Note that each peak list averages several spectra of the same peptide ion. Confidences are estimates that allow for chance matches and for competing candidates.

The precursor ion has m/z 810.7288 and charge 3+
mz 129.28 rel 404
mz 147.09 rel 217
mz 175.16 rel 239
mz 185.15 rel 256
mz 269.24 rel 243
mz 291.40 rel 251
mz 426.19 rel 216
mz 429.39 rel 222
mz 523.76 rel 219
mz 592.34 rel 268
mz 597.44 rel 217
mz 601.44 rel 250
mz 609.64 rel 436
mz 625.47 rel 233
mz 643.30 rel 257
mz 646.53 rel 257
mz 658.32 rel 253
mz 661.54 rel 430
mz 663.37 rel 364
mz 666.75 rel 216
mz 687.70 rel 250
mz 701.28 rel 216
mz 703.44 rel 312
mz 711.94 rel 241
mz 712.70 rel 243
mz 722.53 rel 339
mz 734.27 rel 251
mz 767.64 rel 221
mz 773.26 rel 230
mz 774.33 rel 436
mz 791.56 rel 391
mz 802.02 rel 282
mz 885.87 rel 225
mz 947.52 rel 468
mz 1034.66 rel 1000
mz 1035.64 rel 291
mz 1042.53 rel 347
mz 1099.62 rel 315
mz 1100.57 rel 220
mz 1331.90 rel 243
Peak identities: [(147.09, "y1"), (291.40, "y3"), (592.34, "y6"), (663.37, "y7"), (791.56, "y8"), (947.52, "y10"), (1034.66, "y11"), (1331.90, "y14"), (666.75, "y14++"), (885.87, "y19++"), (269.24, "b2"), (661.54, "b6"), (429.39, "b8++"), (1042.53, "b10"), (1099.62, "b11"), (129.28, "y1-H2O"), (646.53, "y7-NH3"), (643.30, "b6-H2O"), (1035.64, "y11 isotope"), (1100.57, "b11 isotope")]
Shortlist:
#1 MHGTFSPVGQGPSLSGVQATAEGSK (confidence 0.99)
Share of listed intensity explained: 55%; Backbone bonds with an ion: 12 of 24; Order not fixed by the main ion series: M1-H2, G3-S6, P7-V8, G9-Q10, P12-L14, G16-V17, T20-E22, G23-S24

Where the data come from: Sample species: Zea mays. Note that fragmentation was by HCD. Low-resolution MS/MS; allow 0.5 m/z on fragment masses.